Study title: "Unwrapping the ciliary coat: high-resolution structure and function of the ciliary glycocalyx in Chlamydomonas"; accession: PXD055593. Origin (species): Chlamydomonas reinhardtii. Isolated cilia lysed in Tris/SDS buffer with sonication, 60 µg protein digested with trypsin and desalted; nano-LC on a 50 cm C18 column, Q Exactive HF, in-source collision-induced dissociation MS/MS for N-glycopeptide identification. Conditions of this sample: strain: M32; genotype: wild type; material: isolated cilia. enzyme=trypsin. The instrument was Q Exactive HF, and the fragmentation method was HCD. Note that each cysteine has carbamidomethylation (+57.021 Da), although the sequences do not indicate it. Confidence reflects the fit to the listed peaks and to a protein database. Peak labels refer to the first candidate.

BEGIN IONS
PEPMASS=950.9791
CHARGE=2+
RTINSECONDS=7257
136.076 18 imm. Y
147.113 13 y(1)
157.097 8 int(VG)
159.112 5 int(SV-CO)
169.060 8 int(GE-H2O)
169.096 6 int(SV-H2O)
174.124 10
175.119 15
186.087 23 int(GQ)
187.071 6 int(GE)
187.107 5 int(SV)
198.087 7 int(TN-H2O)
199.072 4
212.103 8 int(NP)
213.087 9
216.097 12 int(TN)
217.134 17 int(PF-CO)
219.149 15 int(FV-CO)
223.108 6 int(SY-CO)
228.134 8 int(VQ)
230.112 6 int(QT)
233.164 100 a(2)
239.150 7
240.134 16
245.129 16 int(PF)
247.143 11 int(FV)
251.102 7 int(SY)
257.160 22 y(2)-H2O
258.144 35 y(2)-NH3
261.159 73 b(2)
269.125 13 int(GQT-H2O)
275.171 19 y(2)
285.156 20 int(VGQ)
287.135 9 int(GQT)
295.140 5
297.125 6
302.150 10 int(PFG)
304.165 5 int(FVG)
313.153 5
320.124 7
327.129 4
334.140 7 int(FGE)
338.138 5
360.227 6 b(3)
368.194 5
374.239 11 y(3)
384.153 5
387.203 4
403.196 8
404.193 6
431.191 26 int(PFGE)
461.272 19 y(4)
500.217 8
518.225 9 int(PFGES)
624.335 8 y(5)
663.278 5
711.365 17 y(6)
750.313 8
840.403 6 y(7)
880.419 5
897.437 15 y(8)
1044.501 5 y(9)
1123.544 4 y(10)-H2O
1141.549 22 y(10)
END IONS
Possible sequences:
  LFVGQTNPFGESYSVQK	confident
Modifications: none; Theoretical neutral mass: 1899.9367 Da; Precursor error: +3.7 ppm; Intensity explained: 82%; Bonds covered: 12 of 16; Protein: Uncharacterized protein (CHLRE_02g091900v5, A0A2K3E1D8); Protein positions: 858-874